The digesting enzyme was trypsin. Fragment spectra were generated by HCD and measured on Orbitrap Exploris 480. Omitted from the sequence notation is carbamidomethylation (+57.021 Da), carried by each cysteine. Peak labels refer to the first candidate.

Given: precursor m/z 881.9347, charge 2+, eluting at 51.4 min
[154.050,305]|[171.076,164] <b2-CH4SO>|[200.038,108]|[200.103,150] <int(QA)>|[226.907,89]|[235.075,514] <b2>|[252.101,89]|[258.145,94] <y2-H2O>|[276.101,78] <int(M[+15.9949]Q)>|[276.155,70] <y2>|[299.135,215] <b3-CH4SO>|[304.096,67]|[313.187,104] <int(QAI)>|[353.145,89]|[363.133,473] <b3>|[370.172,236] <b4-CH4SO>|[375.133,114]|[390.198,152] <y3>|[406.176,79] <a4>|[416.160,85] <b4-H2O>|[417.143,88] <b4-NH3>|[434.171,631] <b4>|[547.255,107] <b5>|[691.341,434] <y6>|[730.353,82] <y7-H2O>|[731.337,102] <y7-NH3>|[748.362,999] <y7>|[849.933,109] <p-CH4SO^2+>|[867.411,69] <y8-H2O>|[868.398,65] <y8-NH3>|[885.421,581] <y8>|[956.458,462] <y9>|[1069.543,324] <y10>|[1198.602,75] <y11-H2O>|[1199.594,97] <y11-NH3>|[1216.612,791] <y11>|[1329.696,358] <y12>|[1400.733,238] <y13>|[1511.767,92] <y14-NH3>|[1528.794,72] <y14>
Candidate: SM[+15.9949]QAIFLAHGPGFNEK (almost certain, 99%)
Elemental formula: C79H119N21O23S; Calculated mass: 1761.8508 Da; Matched intensity: 90%; Observed mass: 1761.855 Da